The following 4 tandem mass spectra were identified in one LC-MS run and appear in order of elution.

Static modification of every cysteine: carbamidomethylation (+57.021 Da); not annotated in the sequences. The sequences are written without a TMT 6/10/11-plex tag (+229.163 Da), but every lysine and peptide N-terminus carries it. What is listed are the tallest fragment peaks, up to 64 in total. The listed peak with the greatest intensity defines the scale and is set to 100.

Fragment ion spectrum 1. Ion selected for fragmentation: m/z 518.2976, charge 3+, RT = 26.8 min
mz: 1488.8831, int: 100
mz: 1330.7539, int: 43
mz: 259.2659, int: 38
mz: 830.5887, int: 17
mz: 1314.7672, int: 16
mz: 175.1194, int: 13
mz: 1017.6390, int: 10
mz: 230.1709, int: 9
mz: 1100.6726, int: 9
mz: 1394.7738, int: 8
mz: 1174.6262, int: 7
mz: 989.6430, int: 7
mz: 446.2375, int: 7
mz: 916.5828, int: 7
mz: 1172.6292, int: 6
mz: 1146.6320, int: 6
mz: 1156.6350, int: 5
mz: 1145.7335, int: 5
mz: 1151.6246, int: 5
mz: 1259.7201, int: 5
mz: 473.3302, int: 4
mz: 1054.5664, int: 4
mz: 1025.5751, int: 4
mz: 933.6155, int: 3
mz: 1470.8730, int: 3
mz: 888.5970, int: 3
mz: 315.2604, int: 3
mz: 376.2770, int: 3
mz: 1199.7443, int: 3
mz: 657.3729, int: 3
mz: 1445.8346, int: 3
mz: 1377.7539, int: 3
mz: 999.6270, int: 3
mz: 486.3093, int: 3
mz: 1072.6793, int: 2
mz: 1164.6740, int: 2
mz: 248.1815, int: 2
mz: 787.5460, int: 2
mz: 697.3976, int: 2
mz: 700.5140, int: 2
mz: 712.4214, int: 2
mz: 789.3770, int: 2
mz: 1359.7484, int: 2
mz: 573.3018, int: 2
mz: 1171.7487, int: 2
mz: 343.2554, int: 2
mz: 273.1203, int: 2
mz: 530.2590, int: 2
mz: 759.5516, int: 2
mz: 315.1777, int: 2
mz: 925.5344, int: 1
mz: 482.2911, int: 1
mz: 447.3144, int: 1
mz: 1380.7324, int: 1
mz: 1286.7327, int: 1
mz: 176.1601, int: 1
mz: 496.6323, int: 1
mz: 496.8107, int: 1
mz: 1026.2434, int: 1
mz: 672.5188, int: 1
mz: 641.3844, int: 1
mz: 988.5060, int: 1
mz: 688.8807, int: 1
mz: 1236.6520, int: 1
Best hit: IKSETM[Oxidation]VDR (prob. 90%)
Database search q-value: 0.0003
Measured neutral mass: 1551.871 Da
Assignments:
mz: 1488.8831, int: 100 <?>
mz: 1330.7539, int: 43 <?>
mz: 259.2659, int: 38 <?>
mz: 830.5887, int: 17 <?>
mz: 1314.7672, int: 16 <b8-CH4SO>
mz: 175.1194, int: 13 <y1>
mz: 1017.6390, int: 10 <b5>
mz: 230.1709, int: 9 <tag ion>
mz: 1100.6726, int: 9 <b6-CH4SO>
mz: 1394.7738, int: 8 <?>
mz: 1174.6262, int: 7 <?>
mz: 989.6430, int: 7 <a5>
mz: 446.2375, int: 7 <?>
mz: 916.5828, int: 7 <b4>
mz: 1172.6292, int: 6 <?>
mz: 1146.6320, int: 6 <y8-CH4SO>
mz: 1156.6350, int: 5 <?>
mz: 1145.7335, int: 5 <?>
mz: 1151.6246, int: 5 <?>
mz: 1259.7201, int: 5 <?>
mz: 473.3302, int: 4 <?>
mz: 1054.5664, int: 4 <?>
mz: 1025.5751, int: 4 <?>
mz: 933.6155, int: 3 <?>
mz: 1470.8730, int: 3 <?>
mz: 888.5970, int: 3 <a4>
mz: 315.2604, int: 3 <a1>
mz: 376.2770, int: 3 <?>
mz: 1199.7443, int: 3 <b7-CH4SO>
mz: 657.3729, int: 3 <?>
mz: 1445.8346, int: 3 <?>
mz: 1377.7539, int: 3 <?>
mz: 999.6270, int: 3 <b5-H2O>
mz: 486.3093, int: 3 <?>
mz: 1072.6793, int: 2 <?>
mz: 1164.6740, int: 2 <b6>
mz: 248.1815, int: 2 <?>
mz: 787.5460, int: 2 <b3>
mz: 697.3976, int: 2 <?>
mz: 700.5140, int: 2 <b2>
mz: 712.4214, int: 2 <?>
mz: 789.3770, int: 2 <y7-CH4SO>
mz: 1359.7484, int: 2 <?>
mz: 573.3018, int: 2 <y5-CH4SO>
mz: 1171.7487, int: 2 <?>
mz: 343.2554, int: 2 <b1>
mz: 273.1203, int: 2 <y2-NH3>
mz: 530.2590, int: 2 <?>
mz: 759.5516, int: 2 <a3>
mz: 315.1777, int: 2 <?>
mz: 925.5344, int: 1 <?>
mz: 482.2911, int: 1 <?>
mz: 447.3144, int: 1 <?>
mz: 1380.7324, int: 1 <?>
mz: 1286.7327, int: 1 <?>
mz: 176.1601, int: 1 <?>
mz: 496.6323, int: 1 <?>
mz: 496.8107, int: 1 <?>
mz: 1026.2434, int: 1 <?>
mz: 672.5188, int: 1 <a2>
mz: 641.3844, int: 1 <?>
mz: 988.5060, int: 1 <?>
mz: 688.8807, int: 1 <?>
mz: 1236.6520, int: 1 <?>

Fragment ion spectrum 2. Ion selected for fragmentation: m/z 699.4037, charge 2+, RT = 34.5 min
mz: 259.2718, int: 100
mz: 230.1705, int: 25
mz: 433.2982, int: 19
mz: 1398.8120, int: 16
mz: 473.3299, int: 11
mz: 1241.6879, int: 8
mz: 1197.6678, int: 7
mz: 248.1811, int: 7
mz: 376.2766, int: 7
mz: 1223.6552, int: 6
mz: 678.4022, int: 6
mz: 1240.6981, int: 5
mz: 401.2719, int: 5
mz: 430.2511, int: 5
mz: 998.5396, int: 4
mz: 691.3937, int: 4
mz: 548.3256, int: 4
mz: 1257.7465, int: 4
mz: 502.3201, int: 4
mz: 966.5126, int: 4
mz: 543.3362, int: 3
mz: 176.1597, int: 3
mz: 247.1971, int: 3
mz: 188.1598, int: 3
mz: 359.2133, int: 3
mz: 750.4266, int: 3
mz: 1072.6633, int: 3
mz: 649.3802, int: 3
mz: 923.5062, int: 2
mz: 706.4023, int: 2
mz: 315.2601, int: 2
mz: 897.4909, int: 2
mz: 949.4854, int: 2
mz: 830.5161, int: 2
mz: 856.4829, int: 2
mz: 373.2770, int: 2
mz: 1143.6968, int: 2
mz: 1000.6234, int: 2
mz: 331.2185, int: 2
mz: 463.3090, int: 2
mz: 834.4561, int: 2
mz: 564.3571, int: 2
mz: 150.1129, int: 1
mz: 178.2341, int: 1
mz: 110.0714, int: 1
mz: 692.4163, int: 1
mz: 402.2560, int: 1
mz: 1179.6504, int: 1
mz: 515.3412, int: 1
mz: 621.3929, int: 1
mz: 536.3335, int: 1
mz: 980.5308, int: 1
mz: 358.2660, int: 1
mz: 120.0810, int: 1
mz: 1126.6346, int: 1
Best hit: EAIYQTSK (prob. 90%)
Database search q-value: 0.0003
Measured neutral mass: 1396.793 Da
Assignments:
mz: 259.2718, int: 100 <?>
mz: 230.1705, int: 25 <tag ion>
mz: 433.2982, int: 19 <?>
mz: 1398.8120, int: 16 <?>
mz: 473.3299, int: 11 <?>
mz: 1241.6879, int: 8 <?>
mz: 1197.6678, int: 7 <?>
mz: 248.1811, int: 7 <?>
mz: 376.2766, int: 7 <y1>
mz: 1223.6552, int: 6 <?>
mz: 678.4022, int: 6 <a4>
mz: 1240.6981, int: 5 <?>
mz: 401.2719, int: 5 <?>
mz: 430.2511, int: 5 <b2>
mz: 998.5396, int: 4 <?>
mz: 691.3937, int: 4 <?>
mz: 548.3256, int: 4 <?>
mz: 1257.7465, int: 4 <?>
mz: 502.3201, int: 4 <?>
mz: 966.5126, int: 4 <?>
mz: 543.3362, int: 3 <b3>
mz: 176.1597, int: 3 <?>
mz: 247.1971, int: 3 <?>
mz: 188.1598, int: 3 <?>
mz: 359.2133, int: 3 <b1>
mz: 750.4266, int: 3 <?>
mz: 1072.6633, int: 3 <?>
mz: 649.3802, int: 3 <?>
mz: 923.5062, int: 2 <?>
mz: 706.4023, int: 2 <b4>
mz: 315.2601, int: 2 <?>
mz: 897.4909, int: 2 <?>
mz: 949.4854, int: 2 <?>
mz: 830.5161, int: 2 <?>
mz: 856.4829, int: 2 <?>
mz: 373.2770, int: 2 <?>
mz: 1143.6968, int: 2 <?>
mz: 1000.6234, int: 2 <?>
mz: 331.2185, int: 2 <a1>
mz: 463.3090, int: 2 <y2>
mz: 834.4561, int: 2 <b5>
mz: 564.3571, int: 2 <y3>
mz: 150.1129, int: 1 <?>
mz: 178.2341, int: 1 <?>
mz: 110.0714, int: 1 <?>
mz: 692.4163, int: 1 <y4>
mz: 402.2560, int: 1 <a2>
mz: 1179.6504, int: 1 <?>
mz: 515.3412, int: 1 <a3>
mz: 621.3929, int: 1 <?>
mz: 536.3335, int: 1 <?>
mz: 980.5308, int: 1 <?>
mz: 358.2660, int: 1 <y1-H2O>
mz: 120.0810, int: 1 <?>
mz: 1126.6346, int: 1 <?>

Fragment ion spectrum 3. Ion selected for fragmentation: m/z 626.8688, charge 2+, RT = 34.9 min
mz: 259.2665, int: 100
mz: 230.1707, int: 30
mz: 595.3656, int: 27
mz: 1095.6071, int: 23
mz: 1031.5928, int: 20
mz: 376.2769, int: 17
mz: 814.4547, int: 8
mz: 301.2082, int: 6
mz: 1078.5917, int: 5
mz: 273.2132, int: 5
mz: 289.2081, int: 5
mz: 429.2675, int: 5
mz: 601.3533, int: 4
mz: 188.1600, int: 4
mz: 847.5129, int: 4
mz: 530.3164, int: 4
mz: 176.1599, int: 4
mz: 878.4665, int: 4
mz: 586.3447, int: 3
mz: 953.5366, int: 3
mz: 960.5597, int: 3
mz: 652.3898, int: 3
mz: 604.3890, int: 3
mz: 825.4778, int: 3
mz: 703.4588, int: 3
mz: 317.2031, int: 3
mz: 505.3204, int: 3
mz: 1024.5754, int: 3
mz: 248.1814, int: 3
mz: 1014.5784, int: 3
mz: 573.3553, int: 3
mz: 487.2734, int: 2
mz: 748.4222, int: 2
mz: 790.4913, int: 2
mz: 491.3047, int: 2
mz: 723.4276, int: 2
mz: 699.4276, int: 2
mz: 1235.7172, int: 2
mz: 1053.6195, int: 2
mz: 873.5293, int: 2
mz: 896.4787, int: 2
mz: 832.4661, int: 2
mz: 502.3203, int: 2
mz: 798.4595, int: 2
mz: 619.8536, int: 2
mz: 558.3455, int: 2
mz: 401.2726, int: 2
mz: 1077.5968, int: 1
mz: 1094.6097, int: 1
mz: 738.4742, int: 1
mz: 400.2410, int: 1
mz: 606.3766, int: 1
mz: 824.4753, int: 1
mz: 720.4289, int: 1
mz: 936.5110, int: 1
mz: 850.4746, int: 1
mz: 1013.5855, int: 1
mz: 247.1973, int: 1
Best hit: AQTAFEK (prob. 99%)
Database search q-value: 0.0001
Measured neutral mass: 1251.723 Da
Assignments:
mz: 259.2665, int: 100 <?>
mz: 230.1707, int: 30 <tag ion>
mz: 595.3656, int: 27 <?>
mz: 1095.6071, int: 23 <?>
mz: 1031.5928, int: 20 <?>
mz: 376.2769, int: 17 <y1>
mz: 814.4547, int: 8 <?>
mz: 301.2082, int: 6 <b1>
mz: 1078.5917, int: 5 <?>
mz: 273.2132, int: 5 <a1>
mz: 289.2081, int: 5 <?>
mz: 429.2675, int: 5 <b2>
mz: 601.3533, int: 4 <b4>
mz: 188.1600, int: 4 <?>
mz: 847.5129, int: 4 <?>
mz: 530.3164, int: 4 <b3>
mz: 176.1599, int: 4 <?>
mz: 878.4665, int: 4 <?>
mz: 586.3447, int: 3 <?>
mz: 953.5366, int: 3 <?>
mz: 960.5597, int: 3 <?>
mz: 652.3898, int: 3 <y3>
mz: 604.3890, int: 3 <?>
mz: 825.4778, int: 3 <?>
mz: 703.4588, int: 3 <?>
mz: 317.2031, int: 3 <?>
mz: 505.3204, int: 3 <y2>
mz: 1024.5754, int: 3 <?>
mz: 248.1814, int: 3 <?>
mz: 1014.5784, int: 3 <?>
mz: 573.3553, int: 3 <a4>
mz: 487.2734, int: 2 <?>
mz: 748.4222, int: 2 <b5>
mz: 790.4913, int: 2 <?>
mz: 491.3047, int: 2 <?>
mz: 723.4276, int: 2 <y4>
mz: 699.4276, int: 2 <?>
mz: 1235.7172, int: 2 <?>
mz: 1053.6195, int: 2 <?>
mz: 873.5293, int: 2 <?>
mz: 896.4787, int: 2 <?>
mz: 832.4661, int: 2 <?>
mz: 502.3203, int: 2 <a3>
mz: 798.4595, int: 2 <?>
mz: 619.8536, int: 2 <?>
mz: 558.3455, int: 2 <?>
mz: 401.2726, int: 2 <a2>
mz: 1077.5968, int: 1 <?>
mz: 1094.6097, int: 1 <?>
mz: 738.4742, int: 1 <?>
mz: 400.2410, int: 1 <?>
mz: 606.3766, int: 1 <?>
mz: 824.4753, int: 1 <y5>
mz: 720.4289, int: 1 <a5>
mz: 936.5110, int: 1 <?>
mz: 850.4746, int: 1 <?>
mz: 1013.5855, int: 1 <?>
mz: 247.1973, int: 1 <?>

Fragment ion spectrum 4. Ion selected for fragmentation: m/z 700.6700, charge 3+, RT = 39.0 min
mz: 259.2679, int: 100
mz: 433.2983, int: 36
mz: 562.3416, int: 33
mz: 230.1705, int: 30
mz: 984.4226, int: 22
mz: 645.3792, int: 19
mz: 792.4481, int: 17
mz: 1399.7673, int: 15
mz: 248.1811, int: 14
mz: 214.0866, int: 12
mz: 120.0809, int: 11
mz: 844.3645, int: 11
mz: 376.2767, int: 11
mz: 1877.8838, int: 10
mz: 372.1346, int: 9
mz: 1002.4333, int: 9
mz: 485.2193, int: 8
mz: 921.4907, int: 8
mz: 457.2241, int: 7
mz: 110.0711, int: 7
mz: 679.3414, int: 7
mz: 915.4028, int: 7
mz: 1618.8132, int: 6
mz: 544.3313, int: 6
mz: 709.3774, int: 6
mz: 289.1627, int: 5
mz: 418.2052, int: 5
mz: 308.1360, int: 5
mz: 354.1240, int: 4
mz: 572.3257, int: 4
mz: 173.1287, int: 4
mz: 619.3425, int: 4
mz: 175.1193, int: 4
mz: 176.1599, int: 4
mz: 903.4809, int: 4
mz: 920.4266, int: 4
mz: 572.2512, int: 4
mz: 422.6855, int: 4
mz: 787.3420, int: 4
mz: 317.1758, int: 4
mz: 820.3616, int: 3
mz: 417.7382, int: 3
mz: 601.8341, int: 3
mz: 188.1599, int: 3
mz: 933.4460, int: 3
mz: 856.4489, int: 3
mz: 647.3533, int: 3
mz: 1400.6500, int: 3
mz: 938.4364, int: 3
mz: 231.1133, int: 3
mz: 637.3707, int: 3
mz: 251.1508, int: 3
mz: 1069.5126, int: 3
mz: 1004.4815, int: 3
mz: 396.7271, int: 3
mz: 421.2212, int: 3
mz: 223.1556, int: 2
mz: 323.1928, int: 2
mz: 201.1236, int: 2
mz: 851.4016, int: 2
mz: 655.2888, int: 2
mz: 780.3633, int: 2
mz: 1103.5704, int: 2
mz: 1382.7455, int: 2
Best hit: YSRPEM[Oxidation]SAIWTDENR (prob. 90%)
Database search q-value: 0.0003
Measured neutral mass: 2098.988 Da
Assignments:
mz: 259.2679, int: 100 <?>
mz: 433.2983, int: 36 <?>
mz: 562.3416, int: 33 <?>
mz: 230.1705, int: 30 <tag ion>
mz: 984.4226, int: 22 <?>
mz: 645.3792, int: 19 <?>
mz: 792.4481, int: 17 <?>
mz: 1399.7673, int: 15 <?>
mz: 248.1811, int: 14 <?>
mz: 214.0866, int: 12 <?>
mz: 120.0809, int: 11 <?>
mz: 844.3645, int: 11 <?>
mz: 376.2767, int: 11 <?>
mz: 1877.8838, int: 10 <?>
mz: 372.1346, int: 9 <?>
mz: 1002.4333, int: 9 <?>
mz: 485.2193, int: 8 <?>
mz: 921.4907, int: 8 <?>
mz: 457.2241, int: 7 <?>
mz: 110.0711, int: 7 <?>
mz: 679.3414, int: 7 <prec-CH4SO 3+>
mz: 915.4028, int: 7 <?>
mz: 1618.8132, int: 6 <b12-CH4SO>
mz: 544.3313, int: 6 <?>
mz: 709.3774, int: 6 <?>
mz: 289.1627, int: 5 <y2>
mz: 418.2052, int: 5 <y3>
mz: 308.1360, int: 5 <?>
mz: 354.1240, int: 4 <?>
mz: 572.3257, int: 4 <?>
mz: 173.1287, int: 4 <?>
mz: 619.3425, int: 4 <b3-NH3>
mz: 175.1193, int: 4 <y1>
mz: 176.1599, int: 4 <?>
mz: 903.4809, int: 4 <?>
mz: 920.4266, int: 4 <?>
mz: 572.2512, int: 4 <?>
mz: 422.6855, int: 4 <?>
mz: 787.3420, int: 4 <?>
mz: 317.1758, int: 4 <?>
mz: 820.3616, int: 3 <y6>
mz: 417.7382, int: 3 <?>
mz: 601.8341, int: 3 <?>
mz: 188.1599, int: 3 <?>
mz: 933.4460, int: 3 <y7>
mz: 856.4489, int: 3 <?>
mz: 647.3533, int: 3 <?>
mz: 1400.6500, int: 3 <y12-CH4SO>
mz: 938.4364, int: 3 <?>
mz: 231.1133, int: 3 <?>
mz: 637.3707, int: 3 <?>
mz: 251.1508, int: 3 <?>
mz: 1069.5126, int: 3 <?>
mz: 1004.4815, int: 3 <y8>
mz: 396.7271, int: 3 <?>
mz: 421.2212, int: 3 <?>
mz: 223.1556, int: 2 <?>
mz: 323.1928, int: 2 <?>
mz: 201.1236, int: 2 <?>
mz: 851.4016, int: 2 <?>
mz: 655.2888, int: 2 <?>
mz: 780.3633, int: 2 <?>
mz: 1103.5704, int: 2 <b8-CH4SO>
mz: 1382.7455, int: 2 <?>

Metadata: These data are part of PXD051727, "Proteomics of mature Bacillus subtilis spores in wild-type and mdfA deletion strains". Sample from Bacillus subtilis PY79. Cleavage enzyme: trypsin. Mass spectrometer used: Orbitrap Fusion.